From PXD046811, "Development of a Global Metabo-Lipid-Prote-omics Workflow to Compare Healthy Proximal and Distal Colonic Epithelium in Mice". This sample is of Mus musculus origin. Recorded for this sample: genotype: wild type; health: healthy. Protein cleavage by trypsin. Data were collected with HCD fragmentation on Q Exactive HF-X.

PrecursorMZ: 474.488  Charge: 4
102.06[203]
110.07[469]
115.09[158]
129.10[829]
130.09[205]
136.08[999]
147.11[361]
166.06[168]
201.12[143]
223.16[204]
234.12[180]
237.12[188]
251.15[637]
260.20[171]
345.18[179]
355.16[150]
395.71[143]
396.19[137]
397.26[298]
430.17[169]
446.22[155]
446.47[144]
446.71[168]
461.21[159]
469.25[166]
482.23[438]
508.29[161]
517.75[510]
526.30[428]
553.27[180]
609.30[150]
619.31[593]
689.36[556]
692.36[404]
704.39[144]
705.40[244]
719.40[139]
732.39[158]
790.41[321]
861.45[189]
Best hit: LHDKDPGEAAATYEHIK
Probability: 99%
Competing matches: none
Modifications: none
Formula: C83H127N23O28
Explained intensity: 74%
Cleavages seen: 12 of 16
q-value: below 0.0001
Species: Mus musculus
Assignments: y1 (147.11), y2 (260.20), y3 (397.26), y4 (526.30), y5 (689.36), y5(2+) (345.18), y6 (790.41), y6(2+) (395.71), y7 (861.45), y16(4+) (446.22), b2 (251.15), b5 (609.30), b8(2+) (446.71), b9(2+) (482.23), b10(2+) (517.75), b11(2+) (553.27), y1-H2O (129.10), y1-NH3 (130.09), y4-H2O (508.29), a2 (223.16), internal PGEA (355.16), internal YEH (430.17), imm(E) (102.06), imm(H) (110.07), imm(Y) (136.08), y16(4+) M+1 (446.47)